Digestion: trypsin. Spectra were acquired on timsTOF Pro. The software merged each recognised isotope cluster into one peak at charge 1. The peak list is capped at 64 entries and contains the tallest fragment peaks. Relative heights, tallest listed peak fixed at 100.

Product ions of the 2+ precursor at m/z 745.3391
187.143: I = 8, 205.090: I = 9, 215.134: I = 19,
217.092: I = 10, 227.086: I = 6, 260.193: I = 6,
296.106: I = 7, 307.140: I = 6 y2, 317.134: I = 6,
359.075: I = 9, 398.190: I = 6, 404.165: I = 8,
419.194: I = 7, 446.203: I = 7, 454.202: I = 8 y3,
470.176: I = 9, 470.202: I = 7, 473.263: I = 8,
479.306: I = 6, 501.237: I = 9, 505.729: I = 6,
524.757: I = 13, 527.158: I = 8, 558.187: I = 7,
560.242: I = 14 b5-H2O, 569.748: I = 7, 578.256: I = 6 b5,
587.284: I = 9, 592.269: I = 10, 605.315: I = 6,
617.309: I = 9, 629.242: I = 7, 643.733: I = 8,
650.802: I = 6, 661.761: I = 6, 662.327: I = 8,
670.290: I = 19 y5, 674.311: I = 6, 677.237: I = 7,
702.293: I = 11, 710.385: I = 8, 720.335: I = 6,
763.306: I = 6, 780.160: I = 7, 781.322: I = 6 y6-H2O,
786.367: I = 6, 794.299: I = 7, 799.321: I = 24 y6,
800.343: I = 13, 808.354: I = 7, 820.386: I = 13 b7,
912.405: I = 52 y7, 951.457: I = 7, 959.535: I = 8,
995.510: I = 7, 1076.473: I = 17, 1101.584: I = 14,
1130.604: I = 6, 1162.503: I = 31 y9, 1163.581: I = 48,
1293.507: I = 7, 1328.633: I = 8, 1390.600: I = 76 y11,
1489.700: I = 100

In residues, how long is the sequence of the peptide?
12 residues.

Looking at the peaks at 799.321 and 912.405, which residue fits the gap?
The step is 113.084; leucine or isoleucine (L/I) has residue mass 113.084 and matches it.

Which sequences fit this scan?
VPMSYIESEFC(cam)K
Est. probability: 99%
Also possible: -

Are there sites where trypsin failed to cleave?
Missed cleavages: none.

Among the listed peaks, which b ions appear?
b5 and b7.

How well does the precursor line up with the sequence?
Using the theoretical m/z of 745.3387, one obtains an error of +0.5 ppm.

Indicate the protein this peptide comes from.
Protein FAM228B (Fam228b, Q497Q6), residues 218 to 229.